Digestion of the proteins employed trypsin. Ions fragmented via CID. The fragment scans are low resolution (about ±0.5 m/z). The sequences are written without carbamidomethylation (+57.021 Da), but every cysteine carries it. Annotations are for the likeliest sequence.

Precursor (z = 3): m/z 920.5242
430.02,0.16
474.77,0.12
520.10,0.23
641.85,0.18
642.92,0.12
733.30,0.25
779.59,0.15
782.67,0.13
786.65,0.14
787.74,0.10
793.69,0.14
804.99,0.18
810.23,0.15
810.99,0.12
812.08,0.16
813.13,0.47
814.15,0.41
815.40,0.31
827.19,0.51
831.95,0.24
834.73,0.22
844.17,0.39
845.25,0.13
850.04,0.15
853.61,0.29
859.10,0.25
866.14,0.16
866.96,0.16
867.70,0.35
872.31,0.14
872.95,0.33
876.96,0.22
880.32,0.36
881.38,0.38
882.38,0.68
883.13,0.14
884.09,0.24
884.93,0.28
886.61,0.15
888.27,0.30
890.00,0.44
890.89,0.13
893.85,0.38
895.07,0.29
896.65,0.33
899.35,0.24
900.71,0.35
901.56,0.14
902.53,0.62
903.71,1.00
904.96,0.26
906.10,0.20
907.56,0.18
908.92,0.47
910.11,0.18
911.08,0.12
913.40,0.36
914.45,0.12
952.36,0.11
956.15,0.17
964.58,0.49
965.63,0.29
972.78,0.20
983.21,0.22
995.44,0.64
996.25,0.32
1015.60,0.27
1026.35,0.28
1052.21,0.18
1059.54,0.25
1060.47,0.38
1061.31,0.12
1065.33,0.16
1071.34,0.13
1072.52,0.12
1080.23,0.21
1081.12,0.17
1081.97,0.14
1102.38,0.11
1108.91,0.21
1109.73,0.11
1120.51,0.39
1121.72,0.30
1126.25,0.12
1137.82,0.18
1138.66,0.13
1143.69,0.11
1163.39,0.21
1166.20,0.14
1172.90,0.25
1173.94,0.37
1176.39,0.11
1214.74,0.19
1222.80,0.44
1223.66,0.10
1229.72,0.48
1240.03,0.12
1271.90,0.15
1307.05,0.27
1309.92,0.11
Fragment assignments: b4 430.02 | y23+++ or b23+++ 815.40 | y16++ 831.95 | b16++ 867.70 | y25+++ 882.38 | y17++ 890.00 | y9 913.40 | y9 M+1 914.45 | y19++ 995.44 | y10 1026.35 | y20++ 1059.54 | y21++ 1108.91 | y23++ 1222.80 | b25++ 1307.05
Putative IDs:
  DLSNLVKPDDIVASEHLVTLLAVVAK 99%
Chemical formula: C124H211N31O39 | Intensity explained: 19% | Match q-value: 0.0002 | Observed mass: 2758.551 Da | Order not shown by the fragments: L2-S3, P8-D9, I11-H16, V18-A25